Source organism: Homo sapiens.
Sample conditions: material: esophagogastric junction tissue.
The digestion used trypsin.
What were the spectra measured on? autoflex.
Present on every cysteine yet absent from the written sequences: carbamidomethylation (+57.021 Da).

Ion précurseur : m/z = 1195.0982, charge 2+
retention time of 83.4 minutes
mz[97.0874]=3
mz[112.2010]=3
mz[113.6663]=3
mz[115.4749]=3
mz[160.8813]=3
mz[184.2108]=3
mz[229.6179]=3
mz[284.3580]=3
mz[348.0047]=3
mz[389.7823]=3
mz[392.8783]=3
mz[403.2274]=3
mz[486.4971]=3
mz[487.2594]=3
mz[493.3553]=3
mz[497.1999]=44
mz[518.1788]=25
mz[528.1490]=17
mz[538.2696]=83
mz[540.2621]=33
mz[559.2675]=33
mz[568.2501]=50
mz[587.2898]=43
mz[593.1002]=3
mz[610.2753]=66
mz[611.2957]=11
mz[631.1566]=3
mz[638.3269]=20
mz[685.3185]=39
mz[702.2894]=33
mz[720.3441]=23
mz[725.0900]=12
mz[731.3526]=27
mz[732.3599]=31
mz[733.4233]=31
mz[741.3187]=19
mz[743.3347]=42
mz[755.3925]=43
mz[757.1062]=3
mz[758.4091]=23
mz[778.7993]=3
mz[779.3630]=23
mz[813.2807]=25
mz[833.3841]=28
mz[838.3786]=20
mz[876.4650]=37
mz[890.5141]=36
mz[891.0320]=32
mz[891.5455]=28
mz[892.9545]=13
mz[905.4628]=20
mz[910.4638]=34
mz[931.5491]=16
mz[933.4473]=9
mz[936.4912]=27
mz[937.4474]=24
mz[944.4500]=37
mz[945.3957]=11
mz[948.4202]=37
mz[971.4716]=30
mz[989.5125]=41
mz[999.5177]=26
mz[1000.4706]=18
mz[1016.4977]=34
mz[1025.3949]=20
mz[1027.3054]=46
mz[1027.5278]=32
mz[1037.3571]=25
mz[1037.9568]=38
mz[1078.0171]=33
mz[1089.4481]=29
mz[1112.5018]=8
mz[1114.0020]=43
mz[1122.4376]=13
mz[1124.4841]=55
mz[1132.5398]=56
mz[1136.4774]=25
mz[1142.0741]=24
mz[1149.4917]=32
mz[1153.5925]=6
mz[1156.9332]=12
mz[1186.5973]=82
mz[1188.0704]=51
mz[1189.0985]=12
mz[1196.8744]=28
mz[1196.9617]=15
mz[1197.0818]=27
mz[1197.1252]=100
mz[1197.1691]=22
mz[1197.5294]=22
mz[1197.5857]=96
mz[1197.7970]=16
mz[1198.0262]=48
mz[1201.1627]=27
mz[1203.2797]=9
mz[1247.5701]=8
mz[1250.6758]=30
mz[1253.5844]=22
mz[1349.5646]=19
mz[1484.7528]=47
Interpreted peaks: 538.2696 -> y4+; 497.1999 -> b4+; 741.3187 -> b6+; 838.3786 -> b7+; 937.4474 -> b8+; 989.5125 -> y8-H2O+; 1186.5973 -> precursor-NH3++
Leading candidate: HETEIMPVFQGLNELIPMYK (confidence 0.90)
Bonds covered: 5 of 19
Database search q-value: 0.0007
From protein: Endoplasmic reticulum aminopeptidase 1 (ERAP1, Q9NZ08)
Observed mass: 2388.182 Da